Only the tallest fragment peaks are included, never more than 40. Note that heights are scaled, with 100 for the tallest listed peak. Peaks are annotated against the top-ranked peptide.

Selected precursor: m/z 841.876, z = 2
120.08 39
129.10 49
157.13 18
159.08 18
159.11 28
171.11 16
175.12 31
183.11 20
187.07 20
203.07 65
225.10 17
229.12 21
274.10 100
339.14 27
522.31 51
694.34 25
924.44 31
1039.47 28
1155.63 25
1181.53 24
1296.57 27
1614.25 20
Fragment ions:
* 175.12 = y1 +R
* 522.31 = y4 +LFS
* 694.34 = y6 +GD
* 924.44 = y8 +ET
* 1039.47 = y9 +D
* 1181.53 = y11 +AA
* 1296.57 = y12 +D
* 203.07 = b2 +SD
* 274.10 = b3 +A
* 159.08 = int. TG
* 187.07 = int. DA
* 229.12 = int. ID
* 120.08 = imm F
Likeliest peptide: SDAIDAADETGDLFSR
Probability correct: 0.75
Lower-ranked matches: SDAIDAADESADLFSR, 0.15
The evidence is split between these peptides.

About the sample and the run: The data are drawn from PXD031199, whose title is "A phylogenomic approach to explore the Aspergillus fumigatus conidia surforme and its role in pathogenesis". Recorded for this sample: material: conidial surface peptides (trypsin shaving); medium: potato dextrose agar. Proteolytic enzyme: trypsin. Instrument: Q Exactive HF.